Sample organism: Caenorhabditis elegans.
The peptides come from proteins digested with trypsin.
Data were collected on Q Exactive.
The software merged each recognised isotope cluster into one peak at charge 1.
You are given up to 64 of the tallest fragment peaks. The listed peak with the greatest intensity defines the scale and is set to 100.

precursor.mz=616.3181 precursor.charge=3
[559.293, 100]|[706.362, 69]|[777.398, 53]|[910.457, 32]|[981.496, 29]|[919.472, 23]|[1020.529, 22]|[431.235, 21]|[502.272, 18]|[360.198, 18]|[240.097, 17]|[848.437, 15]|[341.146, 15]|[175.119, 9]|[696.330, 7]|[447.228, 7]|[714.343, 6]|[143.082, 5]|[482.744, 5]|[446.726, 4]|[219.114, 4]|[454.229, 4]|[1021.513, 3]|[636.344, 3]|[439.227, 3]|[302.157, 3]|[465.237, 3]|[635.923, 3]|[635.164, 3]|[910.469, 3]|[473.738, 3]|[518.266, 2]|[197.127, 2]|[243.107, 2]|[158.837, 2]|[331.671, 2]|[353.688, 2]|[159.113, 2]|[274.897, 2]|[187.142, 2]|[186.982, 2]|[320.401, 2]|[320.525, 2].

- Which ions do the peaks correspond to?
  143.082 [internal-AA], 175.119 [y1], 219.114 [internal-AF], 240.097 [b2-18], 243.107 [internal-NQ], 341.146 [b3-18], 353.688 [y7(2+)], 360.198 [y3], 431.235 [y4], 454.229 [b4-18], 502.272 [y5], 559.293 [y6], 696.330 [b6-18], 706.362 [y7], 714.343 [b6], 777.398 [y8], 848.437 [y9], 910.457 [b8-18], 919.472 [y10], 981.496 [b9-18], 1020.529 [y11]

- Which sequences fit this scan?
  EQTLNQLTAAAFGAAGQR
Estimated confidence: 0.99
Other contenders: none

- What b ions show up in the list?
  b6.